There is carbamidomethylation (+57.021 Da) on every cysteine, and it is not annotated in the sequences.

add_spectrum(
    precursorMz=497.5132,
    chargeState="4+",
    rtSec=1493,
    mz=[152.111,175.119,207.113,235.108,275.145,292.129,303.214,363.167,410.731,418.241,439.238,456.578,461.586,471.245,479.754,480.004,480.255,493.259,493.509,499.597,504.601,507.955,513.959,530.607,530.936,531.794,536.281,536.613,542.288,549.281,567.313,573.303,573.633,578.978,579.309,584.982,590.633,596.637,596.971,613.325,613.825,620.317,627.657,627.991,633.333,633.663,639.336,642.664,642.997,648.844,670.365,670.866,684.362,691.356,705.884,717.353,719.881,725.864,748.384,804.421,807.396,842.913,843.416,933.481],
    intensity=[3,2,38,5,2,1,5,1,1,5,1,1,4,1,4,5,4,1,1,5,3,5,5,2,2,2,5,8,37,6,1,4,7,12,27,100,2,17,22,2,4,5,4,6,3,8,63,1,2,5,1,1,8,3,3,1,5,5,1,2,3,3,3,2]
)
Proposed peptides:
1. AYQLERHRIEAAMDRK (firm, 99%)
Mods: none
Theoretical neutral mass: 1986.0218 Da
Matched intensity: 64%
Taxon: Homo sapiens
Neutral mass: 1986.024 Da
Assigned peaks:
mz,ion
303.214,y2
152.111,y2(2+)
418.241,y3
549.281,y4
275.145,y4(2+)
620.317,y5
691.356,y6
933.481,y8
613.825,y10(2+)
461.586,y11(3+)
504.601,y12(3+)
584.982,y14(3+)
639.336,y15(3+)
479.754,y15(4+)
235.108,b2
363.167,b3
648.844,b10(2+)
684.362,b11(2+)
456.578,b11(3+)
719.881,b12(2+)
480.255,b12(3+)
842.913,b14(2+)
804.421,y13-NH3(2+)
207.113,a2
493.259,precursor-NH3(4+)
292.129,internal YQ
579.309,internal ERHR
480.004,y15(4+) isotope
493.509,precursor-NH3(4+) isotope
843.416,b14(2+) isotope

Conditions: The study's record names Homo sapiens and Mus musculus. The enzyme used for digestion was trypsin. Data were collected with HCD fragmentation on Orbitrap Fusion Lumos.